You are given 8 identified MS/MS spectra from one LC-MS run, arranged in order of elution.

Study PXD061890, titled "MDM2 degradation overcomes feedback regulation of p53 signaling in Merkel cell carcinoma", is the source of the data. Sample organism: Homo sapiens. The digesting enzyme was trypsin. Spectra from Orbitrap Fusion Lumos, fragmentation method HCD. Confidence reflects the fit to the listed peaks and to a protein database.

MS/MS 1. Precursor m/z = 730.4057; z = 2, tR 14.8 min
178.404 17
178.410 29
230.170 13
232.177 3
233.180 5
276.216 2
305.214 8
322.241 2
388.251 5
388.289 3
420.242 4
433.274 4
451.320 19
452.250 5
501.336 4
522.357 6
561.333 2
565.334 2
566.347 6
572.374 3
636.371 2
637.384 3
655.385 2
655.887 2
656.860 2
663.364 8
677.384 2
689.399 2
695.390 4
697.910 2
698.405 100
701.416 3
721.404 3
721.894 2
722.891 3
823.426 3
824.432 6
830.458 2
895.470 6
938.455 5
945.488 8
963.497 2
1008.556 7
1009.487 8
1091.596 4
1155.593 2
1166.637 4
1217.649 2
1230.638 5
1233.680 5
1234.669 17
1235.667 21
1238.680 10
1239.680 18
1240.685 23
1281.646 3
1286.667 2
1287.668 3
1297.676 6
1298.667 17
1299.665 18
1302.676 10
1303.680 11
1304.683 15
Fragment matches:
305.214 intact tag
451.320 y1
452.250 b1
501.336 b2-CH4SO
565.334 b2
566.347 y2
572.374 b3-CH4SO
636.371 b3
677.384 y3-H2O
695.390 y3
698.405 precursor-CH4SO(2+)
701.416 b4-CH4SO
721.404 precursor-H2O(2+)
721.894 precursor-NH3(2+)
824.432 y4
830.458 b5-CH4SO
895.470 y5
945.488 b6-CH4SO
1008.556 y6
1009.487 b6
Top hit: [TMTpro]-M[Oxidation]LAEEDK[TMTpro] 90%
Molecular formula: C50[13C]14H108N10[15N]4O21S; Share of listed intensity explained: 38%; Bonds covered: 6 of 6; Source protein: Golgin subfamily A member 4 (GOLGA4, Q13439); Protein positions: 1162-1168; Organism: Homo sapiens; Observed mass: 1458.797 Da; Order not fixed by the main ion series: none

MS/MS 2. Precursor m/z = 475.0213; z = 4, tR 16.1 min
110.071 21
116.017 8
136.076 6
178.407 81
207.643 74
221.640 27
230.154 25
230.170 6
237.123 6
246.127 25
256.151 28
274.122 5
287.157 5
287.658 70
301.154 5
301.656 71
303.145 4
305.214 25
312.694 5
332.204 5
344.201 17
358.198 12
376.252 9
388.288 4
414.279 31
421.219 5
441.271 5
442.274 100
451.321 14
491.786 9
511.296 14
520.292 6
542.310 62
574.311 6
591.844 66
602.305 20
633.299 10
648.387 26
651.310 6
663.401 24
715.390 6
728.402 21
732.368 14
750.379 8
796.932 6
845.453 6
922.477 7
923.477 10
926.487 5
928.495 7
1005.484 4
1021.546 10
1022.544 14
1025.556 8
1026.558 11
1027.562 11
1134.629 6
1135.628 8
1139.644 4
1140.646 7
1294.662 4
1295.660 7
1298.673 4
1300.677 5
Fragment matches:
110.071 imm. H
136.076 imm. Y
221.640 b1(2+)
246.127 internal C[Carbamidomethyl]L-CO
274.122 internal C[Carbamidomethyl]L
301.656 b2(2+)
305.214 intact tag
332.204 y3(2+)
358.198 b3(2+)
414.279 a1
421.219 internal TYR
442.274 b1
451.321 y1
491.786 y5(2+)
520.292 internal VTYR
542.310 y6(2+)
574.311 a2
591.844 y7(2+)
602.305 b2
648.387 y8(2+)
663.401 y3
715.390 b3
728.402 y9(2+)
Top hit: [TMTpro]-HC[Carbamidomethyl]LVTYRPDK[TMTpro] 99%
Molecular formula: C72[13C]14H139N19[15N]4O22S; Share of listed intensity explained: 52%; Bonds covered: 7 of 9; Source protein: E3 ubiquitin-protein ligase RFWD3 (RFWD3, Q6PCD5); Protein positions: 649-658; Organism: Homo sapiens; Observed mass: 1896.056 Da; Order not fixed by the main ion series: Y6-R7, P8-D9

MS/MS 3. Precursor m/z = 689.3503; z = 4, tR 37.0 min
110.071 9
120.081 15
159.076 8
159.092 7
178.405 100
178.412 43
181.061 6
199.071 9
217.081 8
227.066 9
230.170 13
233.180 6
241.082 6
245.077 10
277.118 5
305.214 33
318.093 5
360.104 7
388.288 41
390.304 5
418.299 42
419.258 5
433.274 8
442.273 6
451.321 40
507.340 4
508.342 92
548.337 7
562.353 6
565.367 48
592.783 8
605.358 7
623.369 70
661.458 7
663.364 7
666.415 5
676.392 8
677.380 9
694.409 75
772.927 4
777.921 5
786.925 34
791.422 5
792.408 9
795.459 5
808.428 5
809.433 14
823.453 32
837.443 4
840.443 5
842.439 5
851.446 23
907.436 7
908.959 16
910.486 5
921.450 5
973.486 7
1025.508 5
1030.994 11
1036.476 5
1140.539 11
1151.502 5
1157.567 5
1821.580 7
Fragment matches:
120.081 imm. F
199.071 internal ES-H2O
217.081 internal ES
227.066 internal ED-H2O
245.077 internal ED
277.118 internal FE
305.214 intact tag
318.093 internal SDD
360.104 internal DED
390.304 a1
418.299 b1
451.321 y1
508.342 y2
548.337 internal DK[TMTpro]
562.353 internal K[TMTpro]E
565.367 b2
605.358 y3-H2O
623.369 y3
663.364 internal DDK[TMTpro]
666.415 a3
676.392 y4-H2O
677.380 y4-NH3
694.409 b3
777.921 b8-H2O(2+)
786.925 b8(2+)
791.422 y5-H2O
792.408 y5-NH3
795.459 a4
809.433 y5
823.453 b4
842.439 b9-H2O(2+)
851.446 b9(2+)
908.959 b10(2+)
910.486 b5
921.450 y6-NH3
973.486 b11(2+)
1025.508 b6
1030.994 b12(2+)
1036.476 y7-NH3
1140.539 b7
Top hit: [TMTpro]-LFEESDDK[TMTpro]EDEDADGK[TMTpro] 99%
Molecular formula: C99[13C]21H187N21[15N]6O45; Share of listed intensity explained: 69%; Bonds covered: 15 of 15; Source protein: 17S U2 SnRNP complex component HTATSF1 (HTATSF1, O43719); Protein positions: 672-687; Organism: Homo sapiens; Observed mass: 2753.372 Da; Order not fixed by the main ion series: none

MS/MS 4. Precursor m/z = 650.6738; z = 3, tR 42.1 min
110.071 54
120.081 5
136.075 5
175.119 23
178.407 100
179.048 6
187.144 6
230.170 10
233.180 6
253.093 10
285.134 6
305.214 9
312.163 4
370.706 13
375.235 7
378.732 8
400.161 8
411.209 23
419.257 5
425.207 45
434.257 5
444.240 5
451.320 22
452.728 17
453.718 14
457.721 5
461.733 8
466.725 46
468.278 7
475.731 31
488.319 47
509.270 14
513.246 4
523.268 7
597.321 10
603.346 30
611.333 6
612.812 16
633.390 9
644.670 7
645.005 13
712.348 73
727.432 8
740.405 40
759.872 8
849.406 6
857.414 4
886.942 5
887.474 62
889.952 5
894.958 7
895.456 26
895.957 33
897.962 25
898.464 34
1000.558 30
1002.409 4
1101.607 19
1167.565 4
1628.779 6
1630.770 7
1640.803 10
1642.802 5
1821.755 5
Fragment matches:
110.071 imm. H
120.081 imm. F
136.075 imm. Y
175.119 y1
253.093 internal DH
285.134 internal FH
305.214 intact tag
370.706 y6(2+)
375.235 y3
400.161 internal FHD
425.207 b4(2+)
444.240 y7(2+)
466.725 b5-H2O(2+)
468.278 b1
475.731 b5(2+)
488.319 y4
513.246 internal IFHD
523.268 b6-H2O(2+)
597.321 b2
603.346 y5
644.670 precursor-H2O(3+)
645.005 precursor-H2O(3+) M+1
712.348 b3
740.405 y6
849.406 b4
887.474 y7
1000.558 y8
1101.607 y9
Top hit: [TMTpro]-YEDHTIFHDISLR 99%
Molecular formula: C82[13C]7H133N21[15N]2O26; Share of listed intensity explained: 56%; Bonds covered: 11 of 12; Source protein: Small ribosomal subunit protein uS5m (MRPS5, P82675); Protein positions: 285-297; Organism: Homo sapiens; Observed mass: 1949.000 Da; Order not fixed by the main ion series: S11-L12

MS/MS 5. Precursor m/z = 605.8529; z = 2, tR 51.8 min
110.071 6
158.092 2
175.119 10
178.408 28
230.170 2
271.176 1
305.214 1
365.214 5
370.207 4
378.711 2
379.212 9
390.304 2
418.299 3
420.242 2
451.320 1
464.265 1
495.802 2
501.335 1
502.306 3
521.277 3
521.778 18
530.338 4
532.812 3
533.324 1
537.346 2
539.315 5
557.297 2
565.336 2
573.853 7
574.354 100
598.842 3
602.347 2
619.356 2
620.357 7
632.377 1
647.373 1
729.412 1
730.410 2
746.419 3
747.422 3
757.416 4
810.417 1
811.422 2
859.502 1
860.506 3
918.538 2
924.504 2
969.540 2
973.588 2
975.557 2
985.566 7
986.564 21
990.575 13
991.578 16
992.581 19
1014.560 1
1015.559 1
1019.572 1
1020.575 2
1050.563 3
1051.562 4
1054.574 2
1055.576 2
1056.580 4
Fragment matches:
158.092 y1-NH3
175.119 y1
271.176 y2-NH3
305.214 intact tag
390.304 a1
418.299 b1
501.335 b2-CH4SO
537.346 a2
565.336 b2
573.853 precursor-CH4SO(2+)
632.377 b3-CH4SO
729.412 y6-CH4SO
746.419 b4-CH4SO
810.417 b4
859.502 b5-CH4SO
1019.572 b6-NH3
1020.575 b6-NH3 M+1
Top hit: [TMTpro]-LM[Oxidation]MNLLR 85%; [TMTpro]-LMM[Oxidation]NLLR 5%
Same sequence; the site is what is uncertain.
Molecular formula: C46[13C]7H96N12[15N]2O13S2; Share of listed intensity explained: 12%; Bonds covered: 4 of 6; Observed mass: 1209.691 Da; Order not fixed by the main ion series: M3-N4

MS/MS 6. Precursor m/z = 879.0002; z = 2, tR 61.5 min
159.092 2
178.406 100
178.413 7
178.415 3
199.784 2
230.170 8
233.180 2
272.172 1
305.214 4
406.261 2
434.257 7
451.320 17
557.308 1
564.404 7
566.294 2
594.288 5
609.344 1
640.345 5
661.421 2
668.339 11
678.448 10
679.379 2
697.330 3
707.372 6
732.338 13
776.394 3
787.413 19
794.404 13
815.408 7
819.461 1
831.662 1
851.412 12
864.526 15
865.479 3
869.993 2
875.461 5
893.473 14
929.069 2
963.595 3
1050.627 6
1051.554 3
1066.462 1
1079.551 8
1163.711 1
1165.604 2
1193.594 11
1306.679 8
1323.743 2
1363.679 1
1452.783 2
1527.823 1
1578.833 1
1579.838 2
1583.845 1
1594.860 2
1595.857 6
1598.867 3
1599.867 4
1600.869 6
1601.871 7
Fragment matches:
159.092 imm. W
305.214 intact tag
406.261 a1
434.257 b1
451.320 y1
564.404 y2
566.294 a2
594.288 b2
661.421 y3-NH3
678.448 y3
679.379 a3
707.372 b3
776.394 b4-H2O
794.404 b4
864.526 y4
865.479 a5
869.993 precursor-H2O(2+)
875.461 b5-H2O
893.473 b5
963.595 y5
1050.627 y6
1051.554 a6
1079.551 b6
1163.711 y7
1165.604 a7
1193.594 b7
1306.679 b8
1323.743 y8
Top hit: [TMTpro]-EC[Carbamidomethyl]LSVWNIK[TMTpro] 99%
Molecular formula: C67[13C]14H131N15[15N]4O21S; Share of listed intensity explained: 41%; Bonds covered: 8 of 8; Source protein: Nucleolar protein 11 (NOL11, Q9H8H0); Protein positions: 285-293; Organism: Homo sapiens; Observed mass: 1755.986 Da; Order not fixed by the main ion series: none

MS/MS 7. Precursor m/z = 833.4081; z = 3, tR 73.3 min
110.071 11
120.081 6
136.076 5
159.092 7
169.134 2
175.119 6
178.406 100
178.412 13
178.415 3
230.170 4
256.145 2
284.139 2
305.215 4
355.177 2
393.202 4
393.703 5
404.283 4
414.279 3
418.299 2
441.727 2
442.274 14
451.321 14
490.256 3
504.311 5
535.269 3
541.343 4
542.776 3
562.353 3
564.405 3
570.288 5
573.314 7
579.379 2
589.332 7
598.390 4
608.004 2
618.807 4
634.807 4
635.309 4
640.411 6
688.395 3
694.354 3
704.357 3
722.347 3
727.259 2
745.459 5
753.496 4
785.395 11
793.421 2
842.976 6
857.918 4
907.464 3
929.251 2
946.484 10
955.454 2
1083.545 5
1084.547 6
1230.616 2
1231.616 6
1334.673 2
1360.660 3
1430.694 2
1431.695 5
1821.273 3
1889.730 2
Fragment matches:
110.071 imm. H
120.081 imm. F
159.092 imm. W
175.119 y1
305.215 intact tag
355.177 internal PWA
393.202 b4(2+)
414.279 a1
441.727 b5(2+)
442.274 b1
570.288 b7(2+)
573.314 b2
589.332 y5
634.807 b8(2+)
635.309 b8(2+) M+1
704.357 y6
785.395 b4
946.484 y8
955.454 b13(2+)
1083.545 y9
1230.616 y10
1430.694 y12
Top hit: [TMTpro]-HMPDPWAEFHLEDIATER 99%
Molecular formula: C106[13C]7H165N27[15N]2O33S; Share of listed intensity explained: 32%; Bonds covered: 12 of 17; Source protein: Eukaryotic elongation factor 2 kinase (EEF2K, O00418); Protein positions: 94-111; Organism: Homo sapiens; Observed mass: 2497.202 Da; Order not fixed by the main ion series: P3-D4, L11-E12, I14-E17

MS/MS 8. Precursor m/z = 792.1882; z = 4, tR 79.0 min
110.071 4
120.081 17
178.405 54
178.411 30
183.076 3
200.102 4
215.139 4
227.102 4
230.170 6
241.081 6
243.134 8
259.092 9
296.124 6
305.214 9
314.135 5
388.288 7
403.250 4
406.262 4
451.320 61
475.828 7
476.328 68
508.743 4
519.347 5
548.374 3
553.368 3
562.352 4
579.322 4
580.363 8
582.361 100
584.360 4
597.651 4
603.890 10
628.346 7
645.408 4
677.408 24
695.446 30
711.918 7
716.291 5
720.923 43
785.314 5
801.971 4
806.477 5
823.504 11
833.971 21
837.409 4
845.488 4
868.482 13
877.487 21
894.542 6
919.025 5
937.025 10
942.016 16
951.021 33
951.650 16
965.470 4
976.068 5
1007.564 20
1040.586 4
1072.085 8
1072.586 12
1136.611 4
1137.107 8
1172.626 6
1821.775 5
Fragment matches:
120.081 imm. F
200.102 internal AQ
215.139 internal LE-CO
227.102 internal PE
241.081 internal EE-H2O
243.134 internal LE
259.092 internal EE
296.124 internal SPE-H2O
305.214 intact tag
314.135 internal SPE
406.262 b1
451.320 y1
476.328 b3(2+)
519.347 b2
553.368 b5(2+)
582.361 y2
603.890 b6(2+)
677.408 b7(2+)
695.446 y3
711.918 b8-H2O(2+)
720.923 b8(2+)
806.477 y4-NH3
823.504 y4
833.971 b10(2+)
868.482 b11-H2O(2+)
877.487 b11(2+)
894.542 y5
942.016 b12-H2O(2+)
951.021 b12(2+)
951.650 b3
1007.564 b13(2+)
1072.085 b14(2+)
1072.586 b14(2+) M+1
1136.611 b15(2+)
1137.107 b15(2+) M+1
Top hit: [TMTpro]-TLK[TMTpro]PGTM[Oxidation]SPESFLEEAQIMK[TMTpro] 99%
Molecular formula: C122[13C]21H236N26[15N]6O42S2; Share of listed intensity explained: 74%; Bonds covered: 17 of 19; Source protein: Tyrosine-protein kinase Fyn (FYN, P06241); Protein positions: 300-319; Organism: Homo sapiens; Observed mass: 3164.724 Da; Order not fixed by the main ion series: P4-G5, P9-E10